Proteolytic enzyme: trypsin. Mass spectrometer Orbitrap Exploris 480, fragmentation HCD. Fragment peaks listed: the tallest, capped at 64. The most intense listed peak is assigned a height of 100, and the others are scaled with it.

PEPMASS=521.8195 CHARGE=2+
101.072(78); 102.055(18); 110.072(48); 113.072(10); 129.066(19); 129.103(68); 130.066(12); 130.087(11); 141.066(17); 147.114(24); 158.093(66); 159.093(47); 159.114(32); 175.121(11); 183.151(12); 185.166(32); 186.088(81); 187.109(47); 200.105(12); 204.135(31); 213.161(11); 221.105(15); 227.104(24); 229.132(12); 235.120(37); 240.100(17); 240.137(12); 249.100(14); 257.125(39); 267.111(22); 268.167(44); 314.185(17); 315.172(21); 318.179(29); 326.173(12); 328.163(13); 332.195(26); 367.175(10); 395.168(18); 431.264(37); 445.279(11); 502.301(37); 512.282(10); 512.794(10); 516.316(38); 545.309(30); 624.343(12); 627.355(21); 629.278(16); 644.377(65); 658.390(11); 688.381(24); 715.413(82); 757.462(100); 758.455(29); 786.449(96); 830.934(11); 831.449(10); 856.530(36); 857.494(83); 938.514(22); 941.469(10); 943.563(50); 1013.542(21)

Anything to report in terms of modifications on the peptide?
None.

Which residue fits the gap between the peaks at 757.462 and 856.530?
For a gap of 99.068, the match is valine (V), with residue mass 99.068.

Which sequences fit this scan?
VSVLQAQAVK 99%

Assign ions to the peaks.
757.46 (y7+), 101.07 (Imm-Q), 129.10 (y1-H2O+), 644.38 (y6+), 943.56 (y9+), 187.11 (b2+), 268.17 (b3-H2O+), 516.32 (y5+), 856.53 (y8+), 159.11 (a2+), 147.11 (y1+), 627.36 (y6-NH3+), 130.09 (y1-NH3+), 445.28 (y4+)
Probably mixed in: NAAAGLNLGGGK, charge 2, m/z 521.79; its peaks: 186.09 (b2+), 204.14 (y2+), 257.13 (b3+), 318.18 (y4+), 328.16 (b4+), 431.26 (y5+), 545.31 (y6+), 658.39 (y7+), 715.41 (y8+), 786.45 (y9+), 857.49 (y10+)